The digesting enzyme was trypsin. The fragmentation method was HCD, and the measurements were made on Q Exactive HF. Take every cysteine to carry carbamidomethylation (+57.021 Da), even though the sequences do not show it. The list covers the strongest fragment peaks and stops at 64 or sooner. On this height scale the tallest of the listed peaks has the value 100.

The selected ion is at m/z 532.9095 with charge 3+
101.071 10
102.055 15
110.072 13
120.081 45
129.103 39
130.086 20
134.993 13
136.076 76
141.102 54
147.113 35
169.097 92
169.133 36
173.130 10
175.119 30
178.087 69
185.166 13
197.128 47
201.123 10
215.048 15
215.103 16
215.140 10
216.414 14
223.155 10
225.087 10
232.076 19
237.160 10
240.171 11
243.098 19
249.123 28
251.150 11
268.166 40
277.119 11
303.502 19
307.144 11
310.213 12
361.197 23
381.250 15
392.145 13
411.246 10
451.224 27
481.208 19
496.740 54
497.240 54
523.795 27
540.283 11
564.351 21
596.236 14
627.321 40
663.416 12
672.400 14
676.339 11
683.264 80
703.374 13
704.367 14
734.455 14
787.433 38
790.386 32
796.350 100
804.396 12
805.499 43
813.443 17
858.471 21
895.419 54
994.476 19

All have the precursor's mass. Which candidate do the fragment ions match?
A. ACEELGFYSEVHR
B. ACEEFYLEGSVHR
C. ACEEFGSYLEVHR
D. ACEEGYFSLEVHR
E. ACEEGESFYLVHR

A, i.e. ACEELGFYSEVHR. For the b and y ions, the match counts are 7 for A, 3 for B, 4 for C, 4 for D and 3 for E.

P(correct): 0.99
What each peak is: 102.055 = immonium E, 110.072 = immonium H, 120.081 = immonium F, 136.076 = immonium Y, 175.119 = y(1), 232.076 = b(2), 411.246 = y(3), 540.283 = y(4), 627.321 = y(5), 790.386 = y(6), 994.476 = y(8)